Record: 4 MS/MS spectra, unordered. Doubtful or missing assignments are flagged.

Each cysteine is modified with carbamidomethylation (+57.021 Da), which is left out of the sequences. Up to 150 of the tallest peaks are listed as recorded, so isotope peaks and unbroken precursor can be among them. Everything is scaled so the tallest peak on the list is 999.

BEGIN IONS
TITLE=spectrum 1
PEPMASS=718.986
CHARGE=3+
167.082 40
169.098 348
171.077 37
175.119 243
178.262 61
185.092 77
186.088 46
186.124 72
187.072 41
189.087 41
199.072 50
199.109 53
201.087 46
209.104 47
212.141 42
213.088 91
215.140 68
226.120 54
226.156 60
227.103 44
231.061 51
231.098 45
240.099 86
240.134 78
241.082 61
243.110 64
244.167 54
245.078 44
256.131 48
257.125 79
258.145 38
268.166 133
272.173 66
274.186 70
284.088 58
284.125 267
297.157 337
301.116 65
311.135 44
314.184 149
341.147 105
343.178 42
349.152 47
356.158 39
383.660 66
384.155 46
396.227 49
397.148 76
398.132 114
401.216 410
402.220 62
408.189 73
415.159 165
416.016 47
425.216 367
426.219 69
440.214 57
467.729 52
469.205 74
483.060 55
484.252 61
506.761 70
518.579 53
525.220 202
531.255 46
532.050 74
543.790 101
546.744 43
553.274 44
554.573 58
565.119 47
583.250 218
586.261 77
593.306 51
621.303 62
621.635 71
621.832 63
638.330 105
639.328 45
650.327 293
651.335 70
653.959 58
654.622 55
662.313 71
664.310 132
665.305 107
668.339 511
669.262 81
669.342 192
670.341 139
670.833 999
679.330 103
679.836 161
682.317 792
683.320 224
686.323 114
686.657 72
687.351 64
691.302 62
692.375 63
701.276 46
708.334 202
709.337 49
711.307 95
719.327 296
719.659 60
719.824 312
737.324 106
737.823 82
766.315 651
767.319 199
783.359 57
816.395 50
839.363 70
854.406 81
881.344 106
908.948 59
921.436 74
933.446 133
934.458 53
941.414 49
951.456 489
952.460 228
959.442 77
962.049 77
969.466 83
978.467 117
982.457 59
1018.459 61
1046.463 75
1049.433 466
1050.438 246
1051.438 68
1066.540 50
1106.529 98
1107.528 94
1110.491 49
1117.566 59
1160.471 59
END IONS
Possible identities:
1. GGQGDPAVPAQQPADPST(ph)PER	0.90
2. GGQGDPAVPAQQPADPS(ph)TPER	0.10
These differ only in where the modification sits.
Mods: phosphorylation on T18
Calculated mass: 2153.9379 Da
Bond coverage: 11 of 20
What each peak is for the leading candidate: 167.082 -> internal PS-H2O | 169.098 -> internal PA | 175.119 -> y1 | 185.092 -> internal PS | 186.088 -> internal GQ | 187.072 -> internal AD | 199.109 -> internal PE-CO | 213.088 -> internal DP | 226.120 -> internal QP | 227.103 -> internal PE | 243.110 -> b3 | 257.125 -> internal QQ | 268.166 -> internal PAV | 284.125 -> internal DPA | 297.157 -> internal PAQ | 301.116 -> internal QGD | 341.147 -> internal GDPA | 383.660 -> y6++ | 396.227 -> internal VPAQ | 397.148 -> b5-H2O | 398.132 -> b5-NH3 | 401.216 -> y3 | 402.220 -> y3 iso1 | 415.159 -> b5 | 425.216 -> internal PAQQ | 426.219 -> internal PAQQ iso1 | 484.252 -> y4-H3PO4 | 525.220 -> y9++ | 583.250 -> b7 | 593.306 -> internal PAQQPA | 664.310 -> b8-H2O | 665.305 -> b8-H2O iso1 | 668.339 -> y6-H3PO4 | 669.262 -> y5 | 669.342 -> y6-H3PO4 iso1 | 670.341 -> y6-H3PO4 iso2 | 682.317 -> b8 | 683.320 -> b8 iso1 | 686.323 -> precursor-H3PO4+++ | 686.657 -> precursor-H3PO4+++ iso1 | 737.324 -> y13++ | 737.823 -> y13++ iso1 | 766.315 -> y6 | 767.319 -> y6 iso1 | 783.359 -> y7-H3PO4 | 854.406 -> y8-H3PO4 | 881.344 -> y7 | 951.456 -> y9-H3PO4 | 952.460 -> y9-H3PO4 iso1 | 978.467 -> b11 | 1049.433 -> y9 | 1050.438 -> y9 iso1 | 1051.438 -> y9 iso2 | 1106.529 -> b12 | 1107.528 -> b12 iso1 | 1160.471 -> y10-NH3

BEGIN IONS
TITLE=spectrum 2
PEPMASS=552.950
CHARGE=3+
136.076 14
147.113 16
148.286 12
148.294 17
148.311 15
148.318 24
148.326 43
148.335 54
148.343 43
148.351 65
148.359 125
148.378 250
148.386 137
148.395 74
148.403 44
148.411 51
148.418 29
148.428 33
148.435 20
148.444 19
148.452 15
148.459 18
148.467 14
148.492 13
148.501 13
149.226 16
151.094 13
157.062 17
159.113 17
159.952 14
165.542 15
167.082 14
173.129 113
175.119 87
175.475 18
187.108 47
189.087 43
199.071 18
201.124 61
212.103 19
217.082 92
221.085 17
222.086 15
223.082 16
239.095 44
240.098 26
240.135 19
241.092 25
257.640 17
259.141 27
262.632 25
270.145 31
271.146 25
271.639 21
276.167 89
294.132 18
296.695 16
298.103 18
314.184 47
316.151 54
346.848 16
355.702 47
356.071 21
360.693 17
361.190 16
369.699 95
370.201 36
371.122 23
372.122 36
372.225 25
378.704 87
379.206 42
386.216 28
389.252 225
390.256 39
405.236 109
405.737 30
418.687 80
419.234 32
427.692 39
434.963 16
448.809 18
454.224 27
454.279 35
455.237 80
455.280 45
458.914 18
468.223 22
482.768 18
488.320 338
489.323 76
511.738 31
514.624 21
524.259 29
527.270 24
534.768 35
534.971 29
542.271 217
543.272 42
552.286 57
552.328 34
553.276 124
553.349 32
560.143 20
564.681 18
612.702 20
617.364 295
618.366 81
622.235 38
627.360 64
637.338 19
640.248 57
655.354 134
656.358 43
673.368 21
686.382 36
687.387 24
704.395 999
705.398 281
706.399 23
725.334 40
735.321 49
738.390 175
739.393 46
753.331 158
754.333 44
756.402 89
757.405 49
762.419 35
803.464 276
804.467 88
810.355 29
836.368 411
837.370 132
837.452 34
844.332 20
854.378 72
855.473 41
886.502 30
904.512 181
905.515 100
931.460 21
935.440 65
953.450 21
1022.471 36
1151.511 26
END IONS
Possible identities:
1. RTQS(ph)SLTVSEVLTR	0.85
2. RT(ph)QSSLTVSEVLTR	0.05
3. RTQSS(ph)LTVSEVLTR	0.05
These differ only in where the modification sits.
Mods: phosphorylation on S4
Calculated mass: 1655.8244 Da
Bond coverage: 10 of 13
What each peak is for the leading candidate: 159.113 -> internal VS-CO | 173.129 -> internal SL-CO | 175.119 -> y1 | 187.108 -> internal VS | 189.087 -> internal SE-CO | 199.071 -> internal SE-H2O | 201.124 -> internal SL | 217.082 -> internal SE | 259.141 -> y2-NH3 | 271.639 -> b5-H3PO4++ | 276.167 -> y2 | 316.151 -> internal VSE | 372.225 -> y3-NH3 | 378.704 -> b7-H3PO4++ | 379.206 -> b7-H3PO4++ iso1 | 386.216 -> b3 | 389.252 -> y3 | 390.256 -> y3 iso1 | 418.687 -> b7-H2O++ | 427.692 -> b7++ | 455.237 -> b4-H3PO4 | 468.223 -> b8-H2O++ | 488.320 -> y4 | 489.323 -> y4 iso1 | 511.738 -> b9-H2O++ | 542.271 -> b5-H3PO4 | 543.272 -> b5-H3PO4 iso1 | 617.364 -> y5 | 618.366 -> y5 iso1 | 622.235 -> b5-H2O | 640.248 -> b5 | 655.354 -> b6-H3PO4 | 656.358 -> b6-H3PO4 iso1 | 686.382 -> y6-H2O | 687.387 -> y6-H2O iso1 | 704.395 -> y6 | 705.398 -> y6 iso1 | 706.399 -> y6 iso2 | 725.334 -> a6 | 735.321 -> b6-H2O | 753.331 -> b6 | 754.333 -> b6 iso1 | 756.402 -> b7-H3PO4 | 757.405 -> b7-H3PO4 iso1 | 803.464 -> y7 | 804.467 -> y7 iso1 | 836.368 -> b7-H2O | 837.370 -> b7-H2O iso1 | 854.378 -> b7 | 855.473 -> b8-H3PO4 | 886.502 -> y8-H2O | 904.512 -> y8 | 905.515 -> y8 iso1 | 935.440 -> b8-H2O | 953.450 -> b8 | 1022.471 -> b9-H2O | 1151.511 -> b10-H2O

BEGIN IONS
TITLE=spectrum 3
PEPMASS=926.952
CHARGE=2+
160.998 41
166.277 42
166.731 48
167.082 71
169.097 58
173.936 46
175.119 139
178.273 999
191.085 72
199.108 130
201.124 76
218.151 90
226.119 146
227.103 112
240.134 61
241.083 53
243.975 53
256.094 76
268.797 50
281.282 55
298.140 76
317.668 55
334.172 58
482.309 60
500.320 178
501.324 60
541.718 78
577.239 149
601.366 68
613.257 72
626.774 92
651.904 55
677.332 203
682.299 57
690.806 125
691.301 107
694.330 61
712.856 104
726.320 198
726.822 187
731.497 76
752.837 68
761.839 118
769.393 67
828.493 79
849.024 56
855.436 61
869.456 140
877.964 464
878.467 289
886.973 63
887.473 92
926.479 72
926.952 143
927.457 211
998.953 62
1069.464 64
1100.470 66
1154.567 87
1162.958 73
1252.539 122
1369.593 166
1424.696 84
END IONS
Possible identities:
1. YRSDIHT(ph)EAVQAALAK	0.50
2. YRS(ph)DIHTEAVQAALAK	0.45
These differ only in where the modification sits.
What each peak is for the leading candidate: 201.124 -> y2-NH3 | 218.151 -> y2 | 541.718 -> b8++ | 577.239 -> b9++ | 601.366 -> y6 | 626.774 -> b10++ | 677.332 -> b12-H3PO4++ | 690.806 -> b11++ | 691.301 -> b11++ iso1 | 712.856 -> b13-H3PO4++ | 726.320 -> b12++ | 726.822 -> b12++ iso1 | 752.837 -> b13-H2O++ | 761.839 -> b13++ | 769.393 -> b14-H3PO4++ | 877.964 -> precursor-H3PO4++ | 878.467 -> precursor-H3PO4++ iso1 | 926.952 -> precursor++ | 927.457 -> precursor++ iso1 | 1154.567 -> b10-H3PO4 | 1252.539 -> b10 | 1424.696 -> b13-H3PO4

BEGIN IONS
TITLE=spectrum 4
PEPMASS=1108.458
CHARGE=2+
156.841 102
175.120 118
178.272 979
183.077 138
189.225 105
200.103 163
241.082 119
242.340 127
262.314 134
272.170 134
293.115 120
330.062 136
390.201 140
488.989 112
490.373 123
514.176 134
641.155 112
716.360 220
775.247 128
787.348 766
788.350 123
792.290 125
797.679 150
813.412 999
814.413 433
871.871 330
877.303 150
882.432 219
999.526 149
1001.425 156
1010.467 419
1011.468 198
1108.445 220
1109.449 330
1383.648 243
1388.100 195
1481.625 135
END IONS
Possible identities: no reliable match

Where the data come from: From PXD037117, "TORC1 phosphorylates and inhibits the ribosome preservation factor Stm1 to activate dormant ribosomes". Species in the dataset: Saccharomyces cerevisiae and Homo sapiens. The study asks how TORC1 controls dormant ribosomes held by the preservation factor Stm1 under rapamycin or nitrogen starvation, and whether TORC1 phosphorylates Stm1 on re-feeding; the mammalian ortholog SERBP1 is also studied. Which instrument? Orbitrap Fusion Lumos.